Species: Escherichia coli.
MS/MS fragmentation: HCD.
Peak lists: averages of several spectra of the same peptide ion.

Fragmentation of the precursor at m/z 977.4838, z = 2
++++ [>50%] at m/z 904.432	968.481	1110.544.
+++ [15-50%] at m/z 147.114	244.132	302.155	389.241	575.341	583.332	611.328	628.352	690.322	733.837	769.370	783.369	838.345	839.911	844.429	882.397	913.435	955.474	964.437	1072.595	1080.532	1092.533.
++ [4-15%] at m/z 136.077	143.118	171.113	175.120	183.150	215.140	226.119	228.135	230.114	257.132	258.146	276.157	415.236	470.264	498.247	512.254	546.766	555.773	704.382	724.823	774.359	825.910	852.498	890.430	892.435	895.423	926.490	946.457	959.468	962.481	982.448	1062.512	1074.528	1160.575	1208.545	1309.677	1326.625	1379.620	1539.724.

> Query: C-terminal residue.
Lysine (K)

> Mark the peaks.
ion	m/z
y1	147.114
y2	276.157
y3	389.241
y5	575.341
y10	1110.544
y10 2+	555.773
y12	1326.625
y14	1539.724
y16 2+	892.435
b2	171.113
b3	302.155
b4	415.236
b6	628.352
b8	844.429
b13	1379.620
y2-H2O	258.146
y9-H2O 2+	498.247
y10-H2O	1092.533
y10-H2O 2+	546.766
y11-NH3	1208.545
b5-NH3	512.254
b6-NH3	611.328
a2	143.118
precursor-H2O 2+	968.481
int. LN	228.135

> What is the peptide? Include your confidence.
GLMLNVTDPASIESVLEK and a potassium ion in place of a proton (+37.956 Da), position not fixed by the fragments (confident, 99%)

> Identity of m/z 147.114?
Identity of m/z 147.114: y1 - the last residue (K), charge 1+.

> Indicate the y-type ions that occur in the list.
y1, y2, y3, y5, y10, y12, y14 and y16.